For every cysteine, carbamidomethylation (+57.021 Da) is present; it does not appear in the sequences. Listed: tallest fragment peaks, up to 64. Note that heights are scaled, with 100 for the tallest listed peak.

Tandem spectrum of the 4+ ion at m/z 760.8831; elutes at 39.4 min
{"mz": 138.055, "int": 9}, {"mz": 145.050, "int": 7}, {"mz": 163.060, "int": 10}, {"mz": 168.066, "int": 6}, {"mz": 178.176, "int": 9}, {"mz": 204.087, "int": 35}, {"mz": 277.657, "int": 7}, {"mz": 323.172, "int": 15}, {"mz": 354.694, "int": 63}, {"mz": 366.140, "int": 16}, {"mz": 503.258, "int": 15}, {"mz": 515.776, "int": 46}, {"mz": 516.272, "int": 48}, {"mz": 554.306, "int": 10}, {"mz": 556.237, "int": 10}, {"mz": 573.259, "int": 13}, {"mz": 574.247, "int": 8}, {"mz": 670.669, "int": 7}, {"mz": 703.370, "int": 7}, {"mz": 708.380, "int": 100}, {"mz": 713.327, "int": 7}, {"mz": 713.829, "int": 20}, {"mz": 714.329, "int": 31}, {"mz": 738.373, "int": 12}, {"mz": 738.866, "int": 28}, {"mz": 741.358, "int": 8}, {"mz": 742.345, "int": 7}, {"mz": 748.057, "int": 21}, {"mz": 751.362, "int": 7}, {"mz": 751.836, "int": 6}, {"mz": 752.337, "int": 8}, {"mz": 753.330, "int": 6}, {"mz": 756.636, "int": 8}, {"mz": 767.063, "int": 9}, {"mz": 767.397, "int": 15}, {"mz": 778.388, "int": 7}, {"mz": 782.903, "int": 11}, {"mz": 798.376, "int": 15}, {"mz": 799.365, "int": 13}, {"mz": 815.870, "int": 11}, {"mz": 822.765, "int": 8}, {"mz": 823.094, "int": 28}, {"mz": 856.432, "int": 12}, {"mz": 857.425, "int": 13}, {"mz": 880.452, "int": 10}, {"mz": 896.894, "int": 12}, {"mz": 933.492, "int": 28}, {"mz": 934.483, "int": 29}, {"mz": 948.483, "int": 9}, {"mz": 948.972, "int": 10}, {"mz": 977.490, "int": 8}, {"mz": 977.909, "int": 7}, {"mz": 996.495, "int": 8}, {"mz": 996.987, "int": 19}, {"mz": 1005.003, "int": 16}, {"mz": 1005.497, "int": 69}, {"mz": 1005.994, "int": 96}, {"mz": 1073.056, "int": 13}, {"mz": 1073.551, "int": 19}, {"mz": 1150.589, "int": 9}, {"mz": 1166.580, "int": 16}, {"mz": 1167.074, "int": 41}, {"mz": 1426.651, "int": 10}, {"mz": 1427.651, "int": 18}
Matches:
1. QTSQQPAGPPAQ(+0.98)QRPPPQ(+0.98)GGPPQPGPGPQR	less likely, 20%
2. QTSQQPAGPPAQQ(+0.98)RPPPQ(+0.98)GGPPQPGPGPQR	less likely, 15%
3. QTSQQPAGPPAQ(+0.98)QRPPPQGGPPQ(+0.98)PGPGPQR	less likely, 15%
4. QTSQQPAGPPAQQ(+0.98)RPPPQGGPPQ(+0.98)PGPGPQR	less likely, 10%
5. another sequence or form	about even, 40%
Too few site-determining ions to place the modification firmly.
Neutral mass: 3039.503 Da
Assignments for the leading candidate: 554.306 y5+, 277.657 y5++, 708.380 y7+, 354.694 y7++, 933.492 y9+, 515.776 y10++, 782.903 y16++, 1073.551 y21++, 1150.589 y23++, 767.397 y23+++, 573.259 b5+, 741.358 b7+, 798.376 b8+, 738.866 b14++, 948.972 b18++, 977.490 b19++, 1005.994 b20++, 1167.074 b23++, 556.237 b5-NH3+, 778.388 b15-H2O++, 996.987 b20-H2O++, 756.636 precursor-NH3++++, 323.172 PPQ internal

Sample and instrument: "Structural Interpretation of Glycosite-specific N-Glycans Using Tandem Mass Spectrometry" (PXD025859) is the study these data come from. Experimental condition: organism: Mus musculus; material: brain; treatment: untreated; extract: MAX glycopeptide enrichment. Digest: trypsin. Spectra were acquired by HCD fragmentation; the instrument was Orbitrap Fusion Lumos.